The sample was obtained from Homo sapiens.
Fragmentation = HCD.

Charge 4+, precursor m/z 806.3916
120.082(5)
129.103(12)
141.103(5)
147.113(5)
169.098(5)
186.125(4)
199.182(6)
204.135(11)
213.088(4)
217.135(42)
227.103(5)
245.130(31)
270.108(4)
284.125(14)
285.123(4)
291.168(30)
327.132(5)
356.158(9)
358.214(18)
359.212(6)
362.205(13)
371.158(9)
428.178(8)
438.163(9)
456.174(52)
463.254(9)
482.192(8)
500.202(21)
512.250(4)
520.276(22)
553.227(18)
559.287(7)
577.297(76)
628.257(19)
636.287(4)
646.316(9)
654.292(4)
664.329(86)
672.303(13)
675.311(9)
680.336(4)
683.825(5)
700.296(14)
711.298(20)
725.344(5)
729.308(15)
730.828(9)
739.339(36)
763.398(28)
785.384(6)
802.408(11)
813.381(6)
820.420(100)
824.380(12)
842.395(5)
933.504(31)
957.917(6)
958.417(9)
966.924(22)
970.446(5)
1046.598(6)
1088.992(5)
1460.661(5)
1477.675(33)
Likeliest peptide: GEDC(cam)ESPAPEADRPHQRPFLIGVSGGTASGK
Assignment confidence: 90%
Mass error: +6.6 ppm | Share of listed intensity explained: 60% | Protein: Uridine-cytidine kinase 1 (UCK1, Q9HA47) | Location: 6-36 | Species: Homo sapiens | Observed mass: 3221.537 Da | Order taken from the database: G1-R17, P18-F19
Marked peaks:
immonium F	120.082
y1-18	129.103
int PA-28	141.103
y1	147.113
int PA	169.098
y2-18	186.125
y2	204.135
int PF-28	217.135
int PE	227.103
int PF	245.130
y3	291.168
int PFL	358.214
y4	362.205
y5	463.254
y6	520.276
y7-18	559.287
y7	577.297
y8-18	646.316
y8	664.329
y9	763.398
y10-18	802.408
y10	820.420
y11	933.504
b17-18(2+)	957.917
b17-18(2+) 13C	958.417
b17(2+)	966.924
y12	1046.598
b19(2+)	1088.992